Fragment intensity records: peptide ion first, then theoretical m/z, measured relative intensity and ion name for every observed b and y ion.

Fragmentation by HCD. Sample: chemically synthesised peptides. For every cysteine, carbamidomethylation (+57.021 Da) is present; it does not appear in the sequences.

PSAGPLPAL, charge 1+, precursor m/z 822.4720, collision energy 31
185.092|0.040 b2
203.139|0.020 y2
256.129|0.110 b3
300.192|1.000 y3
313.151|0.310 b4
410.203|0.160 b5
413.276|0.030 y4
510.329|0.110 y5
523.287|0.800 b6
567.350|0.080 y6
620.340|0.100 b7
638.387|0.090 y7
691.377|0.200 b8
725.419|0.030 y8

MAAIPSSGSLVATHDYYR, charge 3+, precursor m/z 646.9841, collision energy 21
203.085|0.050 b2
274.122|0.200 b3
387.206|0.140 b4
641.315|0.010 y11++
728.347|0.010 y13++
776.873|1.000 y14++
833.415|0.040 y15++
868.934|0.100 y16++
904.452|0.040 y17++

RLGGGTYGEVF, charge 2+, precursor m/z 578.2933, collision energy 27
166.086|0.270 y1
265.155|0.150 y2
353.188|0.010 b7++
381.698|0.050 b8++
446.220|0.090 b9++
495.754|0.030 b10++
542.305|0.060 b6
705.368|0.160 b7
762.389|0.130 b8
891.432|1.000 b9
990.500|0.300 b10

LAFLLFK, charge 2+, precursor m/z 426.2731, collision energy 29
147.113|0.110 y1
185.128|0.390 b2
294.181|0.430 y2
332.197|0.220 b3
334.213|0.040 y5++
407.265|0.300 y3
445.281|0.100 b4
520.349|0.220 y4
667.418|1.000 y5
738.455|0.730 y6

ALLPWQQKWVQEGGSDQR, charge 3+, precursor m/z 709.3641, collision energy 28
175.119|0.020 y1
185.128|0.360 b2
298.213|0.110 b3
303.178|0.310 y2
438.694|0.030 y8++
562.258|0.050 y5
576.322|0.020 b9++
619.279|0.200 y6
645.315|0.040 y11++
748.322|0.190 y7
773.374|0.130 y13++
866.414|0.140 y14++
876.381|0.230 y8
914.940|1.000 y15++
971.482|0.100 y16++
975.449|0.090 y9
1151.636|0.020 b9
1161.528|0.090 y10
1250.704|0.020 b10
1289.623|0.020 y11

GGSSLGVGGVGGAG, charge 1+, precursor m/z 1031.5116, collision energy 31
147.076|0.080 y2
261.119|0.360 y4
360.188|0.200 y5
417.209|0.300 y6
459.220|0.300 b6
474.231|1.000 y7
558.288|0.290 b7
573.299|0.360 y8
630.321|0.650 y9
672.331|0.250 b9
743.405|0.450 y10
771.400|0.360 b10
956.480|0.160 b13

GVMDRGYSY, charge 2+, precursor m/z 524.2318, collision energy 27
157.097|0.170 b2
182.081|0.370 y1
269.113|0.320 y2
433.695|0.010 b8++
446.187|0.120 y7++
559.266|0.030 b5
616.287|0.030 b6
645.299|0.040 y5
760.326|0.270 y6
779.350|0.380 b7
866.383|0.370 b8
891.367|1.000 y7